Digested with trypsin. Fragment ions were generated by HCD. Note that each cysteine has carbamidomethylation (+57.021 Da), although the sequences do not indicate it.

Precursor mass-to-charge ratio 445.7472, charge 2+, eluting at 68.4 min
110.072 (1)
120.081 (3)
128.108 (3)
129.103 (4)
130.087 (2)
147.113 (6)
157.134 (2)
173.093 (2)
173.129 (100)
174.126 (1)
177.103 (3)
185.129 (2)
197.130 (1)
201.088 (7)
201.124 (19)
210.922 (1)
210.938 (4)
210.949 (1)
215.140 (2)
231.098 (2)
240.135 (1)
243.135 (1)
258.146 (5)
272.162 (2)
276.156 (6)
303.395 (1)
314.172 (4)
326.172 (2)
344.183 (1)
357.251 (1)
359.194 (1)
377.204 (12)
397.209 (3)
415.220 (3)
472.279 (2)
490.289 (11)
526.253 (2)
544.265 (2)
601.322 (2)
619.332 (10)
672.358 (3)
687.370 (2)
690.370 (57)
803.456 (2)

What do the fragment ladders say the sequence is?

The precursor ion at m/z 445.7472 carries charge 2+, so its neutral mass is 889.480 Da.

y series | from C-terminus | start H2O + H+ (19.018):
y1 147.113: +128.095 = K
y2 276.156: +129.043 = E
y3 377.204: +101.048 = T
y4 490.289: +113.085 = L/I
y5 619.332: +129.043 = E
y6 690.370: +71.038 = A
y7 803.456: +113.086 = L/I
Delta mass, final y ion to intact peptide (MH+): 87.03 = S

Start at 1.007 (a proton) and follow the b series from the N-terminus:
b2 201.124: +200.117 = a gap (could be L/I + S, or T + V, in either order)
b3 272.162: +71.038 = A

Result: SLAELTEK, 889.476 Da (calculated). Note that the steps do not separate L from I.

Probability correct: 0.99
What each peak is:
| m/z | ion |
|---|---|
| 173.129 | a2 |
| 690.370 | y6 |
| 201.124 | b2 |
| 377.204 | y3 |
| 490.289 | y4 |
| 619.332 | y5 |
| 201.088 | internal AE |
| 147.113 | y1 |
| 276.156 | y2 |
| 258.146 | y2-H2O |
| 129.103 | y1-H2O |
| 314.172 | internal LAE |
| 672.358 | y6-H2O |
| 415.220 | internal AELT |
| 130.087 | y1-NH3 |
| 601.322 | y5-H2O |
| 326.172 | internal ELT-H2O |
| 215.140 | internal LT |
| 185.129 | internal LA |
| 157.134 | internal LA-CO |
| 272.162 | b3 |
| 472.279 | y4-H2O |
| 173.093 | internal AE-CO |
| 803.456 | y7 |
| 231.098 | internal TE |
| 359.194 | y3-H2O |
| 344.183 | internal ELT |
| 243.135 | internal EL |
| 197.130 | internal LT-H2O |